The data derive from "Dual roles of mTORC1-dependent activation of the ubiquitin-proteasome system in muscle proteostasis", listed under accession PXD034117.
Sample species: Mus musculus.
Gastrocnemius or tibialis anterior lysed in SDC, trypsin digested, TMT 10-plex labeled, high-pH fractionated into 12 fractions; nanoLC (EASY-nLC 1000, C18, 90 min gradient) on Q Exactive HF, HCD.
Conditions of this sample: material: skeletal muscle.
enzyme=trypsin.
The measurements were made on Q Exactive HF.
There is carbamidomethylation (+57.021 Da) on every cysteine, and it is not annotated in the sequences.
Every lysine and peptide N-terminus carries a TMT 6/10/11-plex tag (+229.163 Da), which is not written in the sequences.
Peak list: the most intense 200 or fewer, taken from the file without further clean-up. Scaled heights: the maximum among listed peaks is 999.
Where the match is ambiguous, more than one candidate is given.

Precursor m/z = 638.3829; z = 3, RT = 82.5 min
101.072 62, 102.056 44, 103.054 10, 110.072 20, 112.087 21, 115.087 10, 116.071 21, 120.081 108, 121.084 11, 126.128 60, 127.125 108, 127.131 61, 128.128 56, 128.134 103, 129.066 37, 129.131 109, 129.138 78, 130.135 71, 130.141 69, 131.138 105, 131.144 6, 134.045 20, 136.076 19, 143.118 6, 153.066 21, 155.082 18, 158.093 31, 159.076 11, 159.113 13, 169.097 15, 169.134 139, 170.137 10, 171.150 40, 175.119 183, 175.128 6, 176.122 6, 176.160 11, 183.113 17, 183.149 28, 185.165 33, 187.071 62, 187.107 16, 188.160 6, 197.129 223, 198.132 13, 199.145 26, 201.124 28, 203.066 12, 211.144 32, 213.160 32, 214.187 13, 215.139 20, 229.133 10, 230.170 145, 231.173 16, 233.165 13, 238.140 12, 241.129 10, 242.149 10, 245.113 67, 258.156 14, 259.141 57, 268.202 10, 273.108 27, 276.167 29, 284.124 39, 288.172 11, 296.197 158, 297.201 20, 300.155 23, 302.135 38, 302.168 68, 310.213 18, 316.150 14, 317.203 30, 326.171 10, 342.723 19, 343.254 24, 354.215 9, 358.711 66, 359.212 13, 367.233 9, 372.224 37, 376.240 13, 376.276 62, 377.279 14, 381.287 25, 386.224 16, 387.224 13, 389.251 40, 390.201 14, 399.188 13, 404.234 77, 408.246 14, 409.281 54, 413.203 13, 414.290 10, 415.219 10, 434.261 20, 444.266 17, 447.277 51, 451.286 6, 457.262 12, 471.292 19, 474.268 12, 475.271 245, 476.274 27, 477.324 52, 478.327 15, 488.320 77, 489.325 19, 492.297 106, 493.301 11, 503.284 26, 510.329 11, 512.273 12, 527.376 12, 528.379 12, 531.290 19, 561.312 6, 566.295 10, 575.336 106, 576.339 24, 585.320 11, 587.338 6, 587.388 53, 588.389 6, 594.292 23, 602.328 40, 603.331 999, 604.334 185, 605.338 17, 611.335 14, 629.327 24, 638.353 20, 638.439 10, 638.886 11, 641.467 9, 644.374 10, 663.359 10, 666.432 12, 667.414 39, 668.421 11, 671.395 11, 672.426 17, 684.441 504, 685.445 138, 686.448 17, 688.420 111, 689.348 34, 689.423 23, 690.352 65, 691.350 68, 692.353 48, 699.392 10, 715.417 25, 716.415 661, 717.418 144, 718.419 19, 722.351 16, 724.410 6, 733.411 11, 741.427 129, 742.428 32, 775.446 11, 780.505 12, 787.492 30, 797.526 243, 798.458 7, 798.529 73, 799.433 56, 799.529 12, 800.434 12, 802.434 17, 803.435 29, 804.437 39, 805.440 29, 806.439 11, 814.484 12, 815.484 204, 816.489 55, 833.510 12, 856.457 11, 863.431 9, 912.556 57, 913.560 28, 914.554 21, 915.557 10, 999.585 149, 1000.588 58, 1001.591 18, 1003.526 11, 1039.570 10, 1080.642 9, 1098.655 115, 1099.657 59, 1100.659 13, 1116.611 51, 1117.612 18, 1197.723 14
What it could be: {"SSAQLVVSDIPVVLTR": "very strong, 99%"}
Mods: only the fixed ones | Monoisotopic mass: 1912.1196 Da | Error: +3.8 ppm | Bonds covered: 15 of 15 | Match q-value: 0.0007 | Source protein: Obscurin (Obscn, A2AAJ9) | Location: 2890-2905 | Measured neutral mass: 1912.127 Da | Residues whose order the peaks leave open: none
Fragment assignments: Imm-Q at 101.072, Imm-R-NH3 at 112.087, reporter ion at 126.128, reporter ion at 127.125, reporter ion at 127.131, reporter ion at 128.128, reporter ion at 128.134, reporter ion at 129.131, reporter ion at 129.138, reporter ion at 130.135, reporter ion at 130.141, reporter ion at 131.138, reporter ion at 131.144, y(1)-NH3 at 158.093, internal-SA at 159.076, internal-VS-CO at 159.113, internal-VS-H2O at 169.097, internal-PV-CO at 169.134, internal-PV-CO 13C at 170.137, internal-VV-CO at 171.150, y(1) at 175.119, y(1) 13C at 176.122, internal-IP-CO at 183.149, internal-LV-CO at 185.165, internal-VS at 187.107, internal-PV at 197.129, internal-PV 13C at 198.132, internal-VV at 199.145, internal-SD at 203.066, internal-IP at 211.144, internal-LV at 213.160, internal-LT at 215.139, tag ion at 230.170, tag ion 13C at 231.173, internal-QL at 242.149, y(2)-H2O at 258.156, y(2)-NH3 at 259.141, y(2) at 276.167, internal-VSD-H2O at 284.124, internal-PVV at 296.197, internal-PVV 13C at 297.201, internal-VSD at 302.135, internal-IPV at 310.213, internal-SDI at 316.150, b(1) at 317.203, internal-DIP at 326.171, y(6)++ at 342.723, y(3)-NH3 at 372.224, a(2) at 376.240, b(2)-H2O at 386.224, y(3) at 389.251, b(2) at 404.234, internal-IPVV at 409.281, internal-SDIP at 413.203, internal-VSDI at 415.219, a(3) at 447.277, b(3)-H2O at 457.262, y(4)-NH3 at 471.292, b(3) at 475.271, b(3) 13C at 476.274, y(4) at 488.320, y(4) 13C at 489.325, internal-PVVLT at 510.329, a(4) at 575.336, a(4) 13C at 576.339, b(4)-H2O at 585.320, y(5) at 587.388, y(5) 13C at 588.389, b(4) at 603.331, b(4) 13C at 604.334, b(4) 13C2 at 605.338, y(6)-H2O at 666.432, y(6)-NH3 at 667.414, y(6)-NH3 13C at 668.421, y(6) at 684.441, y(6) 13C at 685.445, y(6) 13C2 at 686.448, a(5) at 688.420, a(5) 13C at 689.423, b(5)-NH3 at 699.392, b(5) at 716.415, b(5) 13C at 717.418, b(5) 13C2 at 718.419, y(7)-NH3 at 780.505, a(6) at 787.492, y(7) at 797.526, b(6)-NH3 at 798.458, y(7) 13C at 798.529, y(7) 13C2 at 799.529, b(6) at 815.484, b(6) 13C at 816.489, y(8) at 912.556, y(8) 13C at 913.560, y(9) at 999.585, y(9) 13C at 1000.588, y(9) 13C2 at 1001.591, y(10)-H2O at 1080.642, y(10) at 1098.655, y(10) 13C at 1099.657, y(10) 13C2 at 1100.659, b(9) at 1116.611, b(9) 13C at 1117.612, y(11) at 1197.723